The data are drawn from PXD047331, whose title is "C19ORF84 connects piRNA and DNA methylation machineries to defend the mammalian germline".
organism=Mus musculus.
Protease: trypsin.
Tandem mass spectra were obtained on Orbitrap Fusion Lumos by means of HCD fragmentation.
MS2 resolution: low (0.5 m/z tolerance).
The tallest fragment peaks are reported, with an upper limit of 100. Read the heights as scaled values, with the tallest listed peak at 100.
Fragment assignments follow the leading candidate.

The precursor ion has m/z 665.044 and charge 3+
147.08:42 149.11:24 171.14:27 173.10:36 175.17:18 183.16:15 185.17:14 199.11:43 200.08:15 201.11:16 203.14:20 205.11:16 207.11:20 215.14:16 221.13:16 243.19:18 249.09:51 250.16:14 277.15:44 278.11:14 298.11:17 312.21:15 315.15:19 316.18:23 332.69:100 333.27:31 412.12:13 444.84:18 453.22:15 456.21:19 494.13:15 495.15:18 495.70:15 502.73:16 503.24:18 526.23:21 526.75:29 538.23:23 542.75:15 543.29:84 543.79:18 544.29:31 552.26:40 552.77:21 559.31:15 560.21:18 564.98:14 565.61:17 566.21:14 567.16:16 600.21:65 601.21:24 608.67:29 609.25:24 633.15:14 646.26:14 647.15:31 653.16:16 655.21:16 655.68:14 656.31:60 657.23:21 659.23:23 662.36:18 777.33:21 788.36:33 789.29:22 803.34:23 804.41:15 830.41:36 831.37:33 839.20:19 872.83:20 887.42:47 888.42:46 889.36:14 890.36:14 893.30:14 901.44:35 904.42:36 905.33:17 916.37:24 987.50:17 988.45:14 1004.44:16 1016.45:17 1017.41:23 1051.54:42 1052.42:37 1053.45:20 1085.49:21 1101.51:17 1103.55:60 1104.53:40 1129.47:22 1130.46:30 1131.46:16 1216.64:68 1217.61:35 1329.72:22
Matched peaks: y1 at 175.17, y5 at 567.16, y6 2+ at 332.69, y7 at 777.33, y8 at 890.36, y9 2+ at 495.15, b7 at 788.36, b9 at 1004.44, b9 2+ at 502.73, b10 at 1103.55, b10 2+ at 552.26, b11 at 1216.64, b11 2+ at 608.67, b12 at 1329.72, y6-H2O at 646.26, b10-H2O 2+ at 543.29, a2 at 183.16, precursor-H2O 3+ at 659.23, b7 isotope at 789.29, b10 isotope at 1104.53, b11 isotope at 1217.61
Top candidate: LPLLLTHESVLLPGSTM[Oxidation]R, 90%
PTMs: oxidation on M17 | Monoisotopic mass: 1992.1078 Da | Intensity explained: 28% | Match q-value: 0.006 | Protein match: Lon protease homolog 2, peroxisomal (Lonp2, Q9DBN5) | Position in protein: 13-30 | Protein's organism: Mus musculus | Residues whose order the peaks leave open: L1-H7, E8-S9, G14-M17